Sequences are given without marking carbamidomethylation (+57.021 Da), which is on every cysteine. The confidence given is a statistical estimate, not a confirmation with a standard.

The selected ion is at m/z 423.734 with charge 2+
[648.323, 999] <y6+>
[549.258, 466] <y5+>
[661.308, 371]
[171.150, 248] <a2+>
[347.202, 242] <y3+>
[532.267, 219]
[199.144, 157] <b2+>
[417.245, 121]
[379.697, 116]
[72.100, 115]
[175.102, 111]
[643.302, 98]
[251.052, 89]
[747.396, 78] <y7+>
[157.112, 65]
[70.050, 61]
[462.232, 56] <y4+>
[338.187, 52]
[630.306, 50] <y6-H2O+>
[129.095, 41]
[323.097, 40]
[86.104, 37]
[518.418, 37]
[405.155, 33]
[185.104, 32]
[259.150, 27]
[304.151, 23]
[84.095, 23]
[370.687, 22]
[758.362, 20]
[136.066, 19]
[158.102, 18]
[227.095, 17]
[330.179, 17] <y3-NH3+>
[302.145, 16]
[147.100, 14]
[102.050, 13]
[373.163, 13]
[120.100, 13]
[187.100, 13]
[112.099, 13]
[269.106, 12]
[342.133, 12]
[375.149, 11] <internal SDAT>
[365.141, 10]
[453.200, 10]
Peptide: VVVSDATR
ID confidence: secure
Mods: none
Molecular formula: C35H63N11O13
Monoisotopic mass: 845.4607 Da
Intensity explained: 54%
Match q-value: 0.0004
Protein match: Collagen alpha-1(VII) chain (COL7A1, Q02388)
Taxon: Homo sapiens
Measured neutral mass: 845.453 Da
Order not fixed by the main ion series: A6-R8
Probable second peptide in the scan: SPEDLER/2 at m/z 423.20, with 417.245 (y3+) | 532.267 (y4+) | 661.308 (y5+) | 758.362 (y6+)

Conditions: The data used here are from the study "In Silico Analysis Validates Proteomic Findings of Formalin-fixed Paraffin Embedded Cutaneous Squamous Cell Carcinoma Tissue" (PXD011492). Sample source (organism): Homo sapiens. Experimental condition: material: skin tissue, formalin-fixed paraffin-embedded, laser-capture microdissected; clinical group: normal skin. Enzyme: trypsin. Spectra from LTQ Orbitrap.